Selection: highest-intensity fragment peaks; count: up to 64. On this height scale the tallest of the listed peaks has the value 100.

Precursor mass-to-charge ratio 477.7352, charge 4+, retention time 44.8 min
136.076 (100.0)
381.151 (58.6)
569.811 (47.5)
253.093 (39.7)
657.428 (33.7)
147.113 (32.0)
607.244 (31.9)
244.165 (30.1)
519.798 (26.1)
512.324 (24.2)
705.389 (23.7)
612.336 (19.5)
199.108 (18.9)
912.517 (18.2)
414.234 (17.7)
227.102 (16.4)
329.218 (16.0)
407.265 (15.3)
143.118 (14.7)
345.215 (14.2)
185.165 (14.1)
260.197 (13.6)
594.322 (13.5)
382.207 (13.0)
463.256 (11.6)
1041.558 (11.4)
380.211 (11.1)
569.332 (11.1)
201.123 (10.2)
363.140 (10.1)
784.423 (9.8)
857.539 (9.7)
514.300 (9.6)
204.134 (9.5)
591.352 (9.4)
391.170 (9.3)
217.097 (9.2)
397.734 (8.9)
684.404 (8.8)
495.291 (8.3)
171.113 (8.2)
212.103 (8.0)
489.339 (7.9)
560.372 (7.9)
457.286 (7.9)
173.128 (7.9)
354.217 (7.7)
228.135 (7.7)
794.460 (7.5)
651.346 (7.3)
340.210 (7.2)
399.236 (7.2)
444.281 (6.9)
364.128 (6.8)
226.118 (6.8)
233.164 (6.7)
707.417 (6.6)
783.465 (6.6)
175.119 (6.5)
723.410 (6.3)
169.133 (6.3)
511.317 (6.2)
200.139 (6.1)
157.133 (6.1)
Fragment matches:
y1: 147.113
y2: 260.197
y3: 407.265
y3^2: 204.134
y6: 784.423
y7: 912.517
y8: 1041.558
y9^2: 569.811
y9^3: 380.211
y10^2: 651.346
b2: 253.093
b3: 381.151
b5: 607.244
b3-H2O: 363.140
b3-NH3: 364.128
PE-CO internal: 199.108
QP internal: 226.118
PE internal: 227.102
imm(Y): 136.076
First choice: DHQPEYPEKDVYFLK
Assignment confidence: 99%
Mods: none | Calculated monoisotopic mass: 1906.9101 Da | Precursor mass error: +0.8 ppm | Share of listed intensity explained: 47% | Bond coverage: 10 of 14 | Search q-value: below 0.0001 | Stretches of unproven order: D1-H2, P4-E5, D10-Y12
Further peaks fit a co-eluting peptide: KGVNLPNTNISLPALTKK/4 at m/z 477.79, with b4 399.236, y4 489.339, y5 560.372, y6 657.428, b7 723.410, y8 857.539

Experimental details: The analysed material came from Maribacter sp. MAR_2009_72. Sample details: strain: MAR_2009_72 (DSM 29384); material: cells; medium: HaHa_100V with 0.3 g/L casamino acids; treatment: galactose; dose: 2 g/L; time: harvest at OD600 0.25. Digestion enzyme: trypsin. Spectra were acquired by HCD fragmentation; the instrument was Q Exactive HF.